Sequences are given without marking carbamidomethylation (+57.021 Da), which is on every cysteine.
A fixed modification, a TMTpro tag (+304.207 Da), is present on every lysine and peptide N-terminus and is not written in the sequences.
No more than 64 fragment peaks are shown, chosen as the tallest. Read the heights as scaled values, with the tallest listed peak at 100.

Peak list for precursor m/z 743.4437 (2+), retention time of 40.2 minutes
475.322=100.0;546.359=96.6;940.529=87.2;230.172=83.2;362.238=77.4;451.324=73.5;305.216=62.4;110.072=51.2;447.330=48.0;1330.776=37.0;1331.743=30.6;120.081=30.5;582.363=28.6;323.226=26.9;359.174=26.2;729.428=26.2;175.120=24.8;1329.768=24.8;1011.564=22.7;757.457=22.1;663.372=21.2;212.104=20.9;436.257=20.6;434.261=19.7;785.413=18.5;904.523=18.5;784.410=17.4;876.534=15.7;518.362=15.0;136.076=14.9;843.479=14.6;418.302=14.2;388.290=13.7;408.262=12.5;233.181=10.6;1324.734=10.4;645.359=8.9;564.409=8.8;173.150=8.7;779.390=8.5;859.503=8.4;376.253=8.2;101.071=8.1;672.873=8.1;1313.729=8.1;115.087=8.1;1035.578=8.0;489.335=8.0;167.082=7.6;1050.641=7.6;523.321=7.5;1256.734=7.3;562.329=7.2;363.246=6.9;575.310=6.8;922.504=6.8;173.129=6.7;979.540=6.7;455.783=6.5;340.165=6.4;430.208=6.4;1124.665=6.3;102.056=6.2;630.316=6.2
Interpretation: GLAPNFMK (prob. 50%); GIAPNFMK (prob. 50%)
These differ only by I and L, which have the same mass.
Fragment matches, assuming the first: imm. F 120.08, internal PN 212.10, intact tag 305.22, internal PNF 359.17, b1 362.24, internal APNF 430.21, a2 447.33, y1 451.32, b2 475.32, a3 518.36, b3 546.36, y2 582.36, y3 729.43, b5 757.46, y4 843.48, a6 876.53, b6 904.52, y5 940.53, y6 1011.56, b7 1035.58, y7 1124.67

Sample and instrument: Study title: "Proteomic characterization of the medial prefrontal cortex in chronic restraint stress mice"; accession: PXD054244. organism=Mus musculus. Sample conditions: material: medial prefrontal cortex. The proteins had been digested by trypsin. Mass spectrometer used: Orbitrap Fusion Lumos.